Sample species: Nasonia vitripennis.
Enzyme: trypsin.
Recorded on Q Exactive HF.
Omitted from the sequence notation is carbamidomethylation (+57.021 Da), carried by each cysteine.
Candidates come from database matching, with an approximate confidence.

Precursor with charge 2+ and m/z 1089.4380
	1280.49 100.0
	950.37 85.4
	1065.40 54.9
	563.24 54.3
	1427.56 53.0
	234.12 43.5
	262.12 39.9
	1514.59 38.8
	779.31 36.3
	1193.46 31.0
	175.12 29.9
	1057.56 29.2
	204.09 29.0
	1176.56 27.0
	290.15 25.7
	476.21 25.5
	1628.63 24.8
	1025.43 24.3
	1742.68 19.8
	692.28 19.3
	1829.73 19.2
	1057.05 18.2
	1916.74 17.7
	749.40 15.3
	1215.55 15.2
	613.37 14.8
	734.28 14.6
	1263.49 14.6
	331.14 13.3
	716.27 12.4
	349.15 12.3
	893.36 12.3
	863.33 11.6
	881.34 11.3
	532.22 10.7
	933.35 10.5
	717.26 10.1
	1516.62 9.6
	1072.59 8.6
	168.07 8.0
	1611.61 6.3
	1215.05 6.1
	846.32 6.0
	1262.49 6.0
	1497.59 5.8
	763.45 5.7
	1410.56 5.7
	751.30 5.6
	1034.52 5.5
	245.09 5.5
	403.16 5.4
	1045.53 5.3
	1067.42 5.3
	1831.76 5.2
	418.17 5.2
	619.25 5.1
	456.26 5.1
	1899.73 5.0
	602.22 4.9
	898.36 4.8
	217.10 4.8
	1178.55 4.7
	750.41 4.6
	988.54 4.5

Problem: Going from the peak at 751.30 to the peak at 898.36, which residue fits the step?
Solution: Subtraction gives 147.06, which matches the residue mass of phenylalanine (F) (147.07).

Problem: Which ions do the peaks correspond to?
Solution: 175.12: y1 +R | 290.15: y2 +D | 476.21: y4 +GE | 563.24: y5 +S | 692.28: y6 +E | 779.31: y7 +S | 893.36: y8 +N | 950.37: y9 +G | 1065.40: y10 +D | 1193.46: y11 +Q | 1280.49: y12 +S | 1427.56: y13 +F | 1514.59: y14 +S | 1628.63: y15 +N | 1742.68: y16 +N | 1829.73: y17 +S | 1916.74: y18 +S | 262.12: b2 +NF | 349.15: b3 +S | 751.30: b7 | 898.36: b8 +F | 933.35: y9-NH3 | 1262.49: y12-H2O | 1497.59: y14-NH3 | 1611.61: y15-NH3 | 863.33: y16-NH3++ | 1899.73: y18-NH3 | 245.09: b2-NH3 | 331.14: b3-H2O | 418.17: b4-H2O | 532.22: b5-H2O | 734.28: b7-NH3 | 881.34: b8-NH3 | 234.12: a2 | 403.16: int. SSNN

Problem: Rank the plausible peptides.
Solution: {"NFSSNNSFSQDGNSESGEDR": "99%"}

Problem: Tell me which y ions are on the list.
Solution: y1, y2, y4, y5, y6, y7, y8, y9, y10, y11, y12, y13, y14, y15, y16, y17 and y18.

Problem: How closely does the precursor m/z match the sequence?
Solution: The mass error is +3.9 ppm, as the calculated m/z is 1089.4338.

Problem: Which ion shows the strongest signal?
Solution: That's y12 at m/z 1280.49, in other words the last 12 residues (SQDGNSESGEDR), charge 1+.